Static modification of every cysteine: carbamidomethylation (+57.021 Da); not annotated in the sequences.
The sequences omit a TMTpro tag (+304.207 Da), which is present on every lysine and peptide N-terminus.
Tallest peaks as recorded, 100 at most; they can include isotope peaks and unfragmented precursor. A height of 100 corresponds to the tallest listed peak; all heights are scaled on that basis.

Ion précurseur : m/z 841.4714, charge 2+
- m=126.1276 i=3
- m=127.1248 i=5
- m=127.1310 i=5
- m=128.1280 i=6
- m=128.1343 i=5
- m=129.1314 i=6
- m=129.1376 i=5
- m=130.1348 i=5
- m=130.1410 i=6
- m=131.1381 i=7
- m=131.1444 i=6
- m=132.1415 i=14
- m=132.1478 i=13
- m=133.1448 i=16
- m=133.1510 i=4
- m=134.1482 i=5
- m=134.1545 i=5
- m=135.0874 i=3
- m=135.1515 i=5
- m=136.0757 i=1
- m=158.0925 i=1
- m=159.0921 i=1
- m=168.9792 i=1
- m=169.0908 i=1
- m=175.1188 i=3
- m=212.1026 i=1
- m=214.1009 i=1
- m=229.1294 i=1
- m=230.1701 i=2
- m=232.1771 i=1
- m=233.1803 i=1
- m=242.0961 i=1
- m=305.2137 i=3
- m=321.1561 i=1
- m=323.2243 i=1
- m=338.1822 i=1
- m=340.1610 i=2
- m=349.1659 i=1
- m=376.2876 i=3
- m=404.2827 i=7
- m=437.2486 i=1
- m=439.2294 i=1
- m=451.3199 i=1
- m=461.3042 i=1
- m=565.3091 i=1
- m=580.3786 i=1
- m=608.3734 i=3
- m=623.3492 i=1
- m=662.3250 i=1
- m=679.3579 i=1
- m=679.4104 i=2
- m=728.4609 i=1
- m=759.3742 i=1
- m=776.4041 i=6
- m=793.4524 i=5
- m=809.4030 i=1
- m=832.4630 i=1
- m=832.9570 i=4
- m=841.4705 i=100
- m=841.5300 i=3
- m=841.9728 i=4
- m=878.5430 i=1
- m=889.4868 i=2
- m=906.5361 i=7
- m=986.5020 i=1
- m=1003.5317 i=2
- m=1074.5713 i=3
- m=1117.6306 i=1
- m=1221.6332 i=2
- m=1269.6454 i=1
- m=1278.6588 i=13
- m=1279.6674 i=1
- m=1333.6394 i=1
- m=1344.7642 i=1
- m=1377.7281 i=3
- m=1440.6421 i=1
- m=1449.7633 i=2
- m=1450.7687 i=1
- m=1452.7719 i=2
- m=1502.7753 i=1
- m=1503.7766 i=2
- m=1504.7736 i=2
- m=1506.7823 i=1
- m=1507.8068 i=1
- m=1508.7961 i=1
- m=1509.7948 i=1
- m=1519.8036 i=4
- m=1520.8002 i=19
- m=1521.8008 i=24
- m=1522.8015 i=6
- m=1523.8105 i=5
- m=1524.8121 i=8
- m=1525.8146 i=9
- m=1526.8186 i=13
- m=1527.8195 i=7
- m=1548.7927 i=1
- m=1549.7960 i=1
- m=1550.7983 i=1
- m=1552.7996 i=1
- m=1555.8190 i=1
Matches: {"VGFANLPNQVYR": "high, 99%"}
Molecular formula: C71[13C]7H121N19[15N]2O20 | Theoretical neutral mass: 1680.9272 Da | Mass error: +0.6 ppm | Bond coverage: 11 of 11 | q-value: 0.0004 | Protein match: Septin-7 (Septin7, O55131) | Observed mass: 1680.928 Da
Fragment ions:
| m/z | ion |
|---|---|
| 126.1276 | tag reporter |
| 127.1248 | tag reporter |
| 127.1310 | tag reporter |
| 128.1280 | tag reporter |
| 128.1343 | tag reporter |
| 129.1314 | tag reporter |
| 129.1376 | tag reporter |
| 130.1348 | tag reporter |
| 130.1410 | tag reporter |
| 131.1381 | tag reporter |
| 131.1444 | tag reporter |
| 132.1415 | tag reporter |
| 132.1478 | tag reporter |
| 133.1448 | tag reporter |
| 133.1510 | tag reporter |
| 134.1482 | tag reporter |
| 134.1545 | tag reporter |
| 135.1515 | tag reporter |
| 136.0757 | immonium Y |
| 158.0925 | y1-NH3 |
| 175.1188 | y1 |
| 305.2137 | whole tag |
| 321.1561 | y2-NH3 |
| 338.1822 | y2 |
| 340.1610 | internal PNQ |
| 376.2876 | a1 |
| 404.2827 | b1 |
| 437.2486 | y3 |
| 439.2294 | internal NLPN |
| 461.3042 | b2 |
| 565.3091 | y4 |
| 580.3786 | a3 |
| 608.3734 | b3 |
| 662.3250 | y5-NH3 |
| 679.3579 | y5 |
| 679.4104 | b4 |
| 759.3742 | y6-NH3 |
| 776.4041 | y6 |
| 793.4524 | b5 |
| 832.4630 | p-H2O++ |
| 832.9570 | p-NH3++ |
| 841.4705 | p++ |
| 841.9728 | p++ M+1 |
| 878.5430 | a6 |
| 889.4868 | y7 |
| 906.5361 | b6 |
| 986.5020 | y8-NH3 |
| 1003.5317 | y8 |
| 1074.5713 | y9 |
| 1117.6306 | b8 |
| 1221.6332 | y10 |
| 1278.6588 | y11 |
| 1279.6674 | y11 M+1 |
| 1344.7642 | b10 |

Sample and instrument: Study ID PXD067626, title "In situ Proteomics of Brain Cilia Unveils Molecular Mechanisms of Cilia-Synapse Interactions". The material is from Mus musculus. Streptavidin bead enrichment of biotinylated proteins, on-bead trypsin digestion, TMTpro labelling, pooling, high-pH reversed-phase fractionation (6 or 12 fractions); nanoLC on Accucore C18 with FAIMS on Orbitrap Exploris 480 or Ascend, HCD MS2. Recorded for this sample: extract: streptavidin-enriched biotinylated proteins; fraction: fraction 10. Digestion of the proteins employed trypsin. Fragmentation used: HCD.